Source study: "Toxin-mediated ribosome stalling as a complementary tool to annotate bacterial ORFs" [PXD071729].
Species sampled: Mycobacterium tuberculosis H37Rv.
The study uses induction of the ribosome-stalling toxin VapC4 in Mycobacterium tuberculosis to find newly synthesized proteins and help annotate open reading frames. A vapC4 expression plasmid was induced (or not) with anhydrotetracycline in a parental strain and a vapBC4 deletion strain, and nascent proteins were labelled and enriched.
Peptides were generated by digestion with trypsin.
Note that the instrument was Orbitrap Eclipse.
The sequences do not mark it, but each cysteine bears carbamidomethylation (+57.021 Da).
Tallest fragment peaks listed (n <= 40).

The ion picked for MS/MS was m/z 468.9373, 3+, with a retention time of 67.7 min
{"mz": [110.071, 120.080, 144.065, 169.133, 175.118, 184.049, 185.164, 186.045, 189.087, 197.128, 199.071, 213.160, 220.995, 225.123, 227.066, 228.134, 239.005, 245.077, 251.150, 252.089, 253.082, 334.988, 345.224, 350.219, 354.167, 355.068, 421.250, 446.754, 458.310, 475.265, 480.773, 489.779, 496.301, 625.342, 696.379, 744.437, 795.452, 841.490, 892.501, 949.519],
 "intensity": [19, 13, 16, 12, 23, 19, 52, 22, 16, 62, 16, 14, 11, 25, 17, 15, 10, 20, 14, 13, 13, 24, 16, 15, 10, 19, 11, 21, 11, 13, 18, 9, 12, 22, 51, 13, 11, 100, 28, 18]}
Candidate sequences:
1. VIAATGPVAELAHR: 0.99
PTMs: none; Formula: C62H105N19O18; Calculated mass: 1403.7885 Da; Mass error: +1.1 ppm; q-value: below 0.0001; Source protein: Glutamine--fructose-6-phosphate aminotransferase [isomerizing] (glmS, P9WN49); Protein positions: 459-472; Taxon: Mycobacterium tuberculosis; Measured neutral mass: 1403.790 Da; Order taken from the database: V1-I2, A3-T5, L11-H13
Matched peaks:
110.071 imm(H)
175.118 y1
185.164 a2
213.160 b2
446.754 y8^2
475.265 y9^2
496.301 y4
625.342 y5
696.379 y6
795.452 y7
892.501 y8
949.519 y9
Probable second peptide in the scan: DTVIHPGTQLLGR (3+, m/z 469.60): y3 345.224, y4 458.310, y7 744.437, y8 841.490